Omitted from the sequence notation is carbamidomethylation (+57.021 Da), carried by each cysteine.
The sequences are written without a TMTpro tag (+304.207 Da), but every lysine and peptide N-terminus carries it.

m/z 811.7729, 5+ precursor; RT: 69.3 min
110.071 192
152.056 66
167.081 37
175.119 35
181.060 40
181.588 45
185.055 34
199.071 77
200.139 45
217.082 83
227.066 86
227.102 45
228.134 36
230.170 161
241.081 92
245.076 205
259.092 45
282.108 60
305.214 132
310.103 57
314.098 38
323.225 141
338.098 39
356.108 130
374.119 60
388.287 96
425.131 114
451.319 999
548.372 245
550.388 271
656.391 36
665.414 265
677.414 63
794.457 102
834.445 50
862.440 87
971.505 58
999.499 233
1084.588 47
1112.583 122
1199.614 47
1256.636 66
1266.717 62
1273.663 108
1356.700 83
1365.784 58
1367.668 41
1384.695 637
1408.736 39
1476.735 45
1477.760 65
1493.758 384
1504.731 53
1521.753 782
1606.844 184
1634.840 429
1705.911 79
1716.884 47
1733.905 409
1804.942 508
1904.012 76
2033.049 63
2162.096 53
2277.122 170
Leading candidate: CGSGPVHISGQHLVAVEEDAES(ph)EDEDEEDVK, 99%
Modifications: phosphorylation on S22
Molecular formula: C153[13C]14H263N40[15N]4O68PS
Calculated monoisotopic mass: 4053.8284 Da
Precursor error: -0.1 ppm
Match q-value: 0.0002
Protein match: Nucleophosmin (Npm1, Q61937)
Organism: Mus musculus
Ions assigned:
| m/z | ion |
|---|---|
| 110.071 | imm. H |
| 217.082 | internal ED-CO |
| 227.066 | internal ED-H2O |
| 241.081 | internal EE-H2O |
| 245.076 | internal ED |
| 259.092 | internal EE |
| 305.214 | whole tag |
| 356.108 | internal EED-H2O |
| 374.119 | internal EED |
| 451.319 | y1+ |
| 550.388 | y2+ |
| 665.414 | y3+ |
| 794.457 | y4+ |
| 834.445 | a6+ |
| 862.440 | b6+ |
| 971.505 | a7+ |
| 999.499 | b7+ |
| 1084.588 | a8+ |
| 1112.583 | b8+ |
| 1199.614 | b9+ |
| 1256.636 | b10+ |
| 1356.700 | a11+ |
| 1367.668 | b11-NH3+ |
| 1384.695 | b11+ |
| 1493.758 | a12+ |
| 1504.731 | b12-NH3+ |
| 1521.753 | b12+ |
| 1606.844 | a13+ |
| 1634.840 | b13+ |
| 1705.911 | a14+ |
| 1716.884 | b14-NH3+ |
| 1733.905 | b14+ |
| 1804.942 | b15+ |
| 1904.012 | b16+ |
| 2033.049 | b17+ |
| 2162.096 | b18+ |
| 2277.122 | b19+ |

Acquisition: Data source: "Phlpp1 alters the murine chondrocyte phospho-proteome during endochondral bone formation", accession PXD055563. Taxon: Mus musculus. The sample: material: chondrocytes; extract: phosphopeptide enriched (Fe-NTA); fraction: 03. The proteins underwent trypsin digestion. Acquisition was done on Orbitrap Fusion Lumos.